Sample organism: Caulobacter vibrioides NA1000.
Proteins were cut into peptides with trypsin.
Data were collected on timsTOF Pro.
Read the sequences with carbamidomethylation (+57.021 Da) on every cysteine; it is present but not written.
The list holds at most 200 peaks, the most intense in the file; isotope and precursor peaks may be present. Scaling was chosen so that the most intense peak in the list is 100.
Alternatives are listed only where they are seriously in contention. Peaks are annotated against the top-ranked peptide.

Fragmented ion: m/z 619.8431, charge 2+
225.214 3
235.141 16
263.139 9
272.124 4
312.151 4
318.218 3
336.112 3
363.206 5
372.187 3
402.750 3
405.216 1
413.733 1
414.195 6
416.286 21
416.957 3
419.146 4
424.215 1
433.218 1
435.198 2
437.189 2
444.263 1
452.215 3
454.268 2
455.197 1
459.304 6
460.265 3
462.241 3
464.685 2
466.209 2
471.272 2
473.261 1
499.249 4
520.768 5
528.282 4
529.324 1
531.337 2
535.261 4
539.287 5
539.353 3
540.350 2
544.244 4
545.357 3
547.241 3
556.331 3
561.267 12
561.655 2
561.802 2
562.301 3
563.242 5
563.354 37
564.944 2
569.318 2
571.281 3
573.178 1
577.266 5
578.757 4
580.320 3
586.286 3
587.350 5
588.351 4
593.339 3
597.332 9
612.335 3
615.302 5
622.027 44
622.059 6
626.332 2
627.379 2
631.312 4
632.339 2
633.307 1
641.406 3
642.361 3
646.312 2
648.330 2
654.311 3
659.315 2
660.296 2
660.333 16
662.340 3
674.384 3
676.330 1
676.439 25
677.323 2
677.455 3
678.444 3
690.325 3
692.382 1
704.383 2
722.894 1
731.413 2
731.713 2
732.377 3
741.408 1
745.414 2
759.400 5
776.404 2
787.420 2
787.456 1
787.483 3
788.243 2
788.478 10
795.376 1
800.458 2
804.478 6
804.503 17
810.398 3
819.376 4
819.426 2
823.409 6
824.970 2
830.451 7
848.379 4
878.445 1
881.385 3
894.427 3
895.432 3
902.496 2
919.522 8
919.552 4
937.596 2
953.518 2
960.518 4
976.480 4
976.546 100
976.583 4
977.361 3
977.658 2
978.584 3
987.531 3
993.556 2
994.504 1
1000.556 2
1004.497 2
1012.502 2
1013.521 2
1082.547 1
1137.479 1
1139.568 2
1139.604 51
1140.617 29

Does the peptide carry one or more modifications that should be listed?
No reportable modification.

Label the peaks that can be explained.
235.141 a2 | 263.139 b2 | 402.750 y7++ | 414.195 GDQL internal | 416.286 y4 | 460.265 y8++ | 561.802 y10-NH3++ | 563.242 b5 | 563.354 y5 | 648.330 a6 | 676.330 b6 | 676.439 y6 | 804.503 y7 | 823.409 b7 | 902.496 y8-NH3 | 919.522 y8 | 976.546 y9 | 1004.497 b9-NH3 | 1139.604 y10 | 1140.617 y10 isotope

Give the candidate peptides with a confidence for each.
VYGDQLFVVAK 0.99

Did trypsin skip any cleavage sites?
Zero missed sites.

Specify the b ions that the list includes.
b2, b5, b6 and b7.